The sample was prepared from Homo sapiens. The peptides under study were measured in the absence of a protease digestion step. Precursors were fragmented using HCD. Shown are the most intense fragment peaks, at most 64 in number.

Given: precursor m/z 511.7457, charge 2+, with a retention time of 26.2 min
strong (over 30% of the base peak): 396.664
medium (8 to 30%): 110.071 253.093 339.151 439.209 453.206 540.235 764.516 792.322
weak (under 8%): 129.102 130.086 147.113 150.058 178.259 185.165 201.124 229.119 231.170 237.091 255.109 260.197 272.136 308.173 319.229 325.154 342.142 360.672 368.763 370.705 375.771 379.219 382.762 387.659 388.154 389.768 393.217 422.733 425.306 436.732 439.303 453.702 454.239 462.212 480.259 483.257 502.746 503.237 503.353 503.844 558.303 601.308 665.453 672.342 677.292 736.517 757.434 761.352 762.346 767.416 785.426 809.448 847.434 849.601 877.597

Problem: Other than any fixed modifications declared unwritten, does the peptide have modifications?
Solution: The answer is no.

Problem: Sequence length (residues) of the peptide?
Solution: Length: 8 residues.

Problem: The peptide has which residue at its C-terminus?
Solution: Residue: valine (V).

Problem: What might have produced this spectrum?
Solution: {"DRMHHDIV": "99%"}

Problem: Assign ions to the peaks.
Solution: 396.66 is b6²⁺; 540.24 is b4; 339.15 is b5²⁺; 453.21 is b7²⁺; 110.07 is immonium H; 253.09 is internal HD; 792.32 is b6; 677.29 is b5; 201.12 is internal DI-CO; 388.15 is b6-NH3²⁺; 387.66 is b6-H2O²⁺; 483.26 is y4; 503.24 is precursor-NH3²⁺; 229.12 is internal DI; 231.17 is y2; 272.14 is b2; 255.11 is b2-NH3

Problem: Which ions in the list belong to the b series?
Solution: b2, b4, b5, b6 and b7.

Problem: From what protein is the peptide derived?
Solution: Neurogenic locus notch homolog protein 2 (NOTCH2, Q04721), residues 2052 to 2059.

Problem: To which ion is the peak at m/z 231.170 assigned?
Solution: Peak at m/z 231.170, assigned y2: the last 2 residues (IV), charge 1+.

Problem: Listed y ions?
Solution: y2 and y4.